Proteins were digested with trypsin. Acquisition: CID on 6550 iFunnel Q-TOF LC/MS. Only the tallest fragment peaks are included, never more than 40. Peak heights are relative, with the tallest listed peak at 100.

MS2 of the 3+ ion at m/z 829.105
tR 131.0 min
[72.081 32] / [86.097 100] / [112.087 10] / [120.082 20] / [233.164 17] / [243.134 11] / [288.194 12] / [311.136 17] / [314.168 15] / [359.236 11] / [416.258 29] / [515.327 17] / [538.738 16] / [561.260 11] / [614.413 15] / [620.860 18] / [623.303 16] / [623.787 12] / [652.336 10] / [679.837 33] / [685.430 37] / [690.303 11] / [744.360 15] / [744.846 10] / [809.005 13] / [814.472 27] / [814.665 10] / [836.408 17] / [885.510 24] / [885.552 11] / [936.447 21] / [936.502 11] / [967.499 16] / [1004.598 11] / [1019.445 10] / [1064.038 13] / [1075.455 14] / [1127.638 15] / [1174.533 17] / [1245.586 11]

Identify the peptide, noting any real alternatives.
  LGASTMEAQEGVAIEIAEAVVGALR | 0.99

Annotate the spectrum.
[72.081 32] V immonium / [86.097 100] L/I immonium / [112.087 10] R-NH3 immonium / [120.082 20] none / [233.164 17] none / [243.134 11] int(IE) / [288.194 12] none / [311.136 17] none / [314.168 15] int(AIE) / [359.236 11] y3 / [416.258 29] y4 / [515.327 17] y5 / [538.738 16] none / [561.260 11] b6 / [614.413 15] none / [620.860 18] y12^2 / [623.303 16] none / [623.787 12] none / [652.336 10] none / [679.837 33] none / [685.430 37] y7 / [690.303 11] b7 / [744.360 15] none / [744.846 10] none / [809.005 13] none / [814.472 27] y8 / [814.665 10] none / [836.408 17] none / [885.510 24] y9 / [885.552 11] none / [936.447 21] none / [936.502 11] none / [967.499 16] none / [1004.598 11] none / [1019.445 10] none / [1064.038 13] none / [1075.455 14] b11 / [1127.638 15] y11 / [1174.533 17] b12 / [1245.586 11] b13

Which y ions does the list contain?
y3, y4, y5, y7, y8, y9, y11 and y12.

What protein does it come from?
D-3-phosphoglycerate dehydrogenase (L484_027470, W9RY65, Morus notabilis), residues 157 to 181.